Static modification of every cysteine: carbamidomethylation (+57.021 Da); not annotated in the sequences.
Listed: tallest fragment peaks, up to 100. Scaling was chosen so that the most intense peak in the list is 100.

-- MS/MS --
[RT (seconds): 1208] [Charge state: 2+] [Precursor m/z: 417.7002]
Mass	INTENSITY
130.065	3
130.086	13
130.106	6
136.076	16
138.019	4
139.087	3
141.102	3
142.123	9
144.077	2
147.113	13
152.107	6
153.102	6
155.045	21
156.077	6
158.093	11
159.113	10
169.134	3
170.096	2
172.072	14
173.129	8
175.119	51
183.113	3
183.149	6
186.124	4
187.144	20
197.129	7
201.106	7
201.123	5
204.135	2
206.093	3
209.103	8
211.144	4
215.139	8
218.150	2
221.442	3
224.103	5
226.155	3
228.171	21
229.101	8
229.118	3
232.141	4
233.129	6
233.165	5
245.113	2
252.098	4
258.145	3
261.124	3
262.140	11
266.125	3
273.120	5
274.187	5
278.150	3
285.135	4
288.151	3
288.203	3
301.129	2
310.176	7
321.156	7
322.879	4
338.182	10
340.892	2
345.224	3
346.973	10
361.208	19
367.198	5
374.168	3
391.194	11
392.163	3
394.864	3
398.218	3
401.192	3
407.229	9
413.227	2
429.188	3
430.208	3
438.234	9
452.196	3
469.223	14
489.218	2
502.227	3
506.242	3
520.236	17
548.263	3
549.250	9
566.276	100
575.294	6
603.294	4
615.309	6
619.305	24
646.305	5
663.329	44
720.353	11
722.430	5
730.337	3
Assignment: GNPPMYR
Estimated confidence: 99%
Modifications: none; Calculated monoisotopic mass: 833.3854 Da; Precursor error: +0.5 ppm; Protein: Complement C5 (C5, A0A9L0RMF3); Measured neutral mass: 833.386 Da; Residues whose order the peaks leave open: G1-N2
Peaks accounted for: y1 at 175.119; y2 at 338.182; y3 at 469.223; y4 at 566.276; y5 at 663.329; b2 at 172.072; y1-NH3 at 158.093; y2-NH3 at 321.156; y3-NH3 at 452.196; y4-H2O at 548.263; y4-NH3 at 549.250; y5-NH3 at 646.305; b2-NH3 at 155.045; b3-NH3 at 252.098; a2 at 144.077; PMY internal at 392.163; PPMY internal at 489.218; imm. Y at 136.076

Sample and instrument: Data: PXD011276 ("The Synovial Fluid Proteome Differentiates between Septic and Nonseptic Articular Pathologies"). Sample: Equus caballus. Sample conditions: material: synovial fluid; health: osteochondrosis; extract: ProteoMiner low-abundance protein enrichment, on-bead tryptic digest. Enzymatic digestion was performed using trypsin. Instrument = Q Exactive.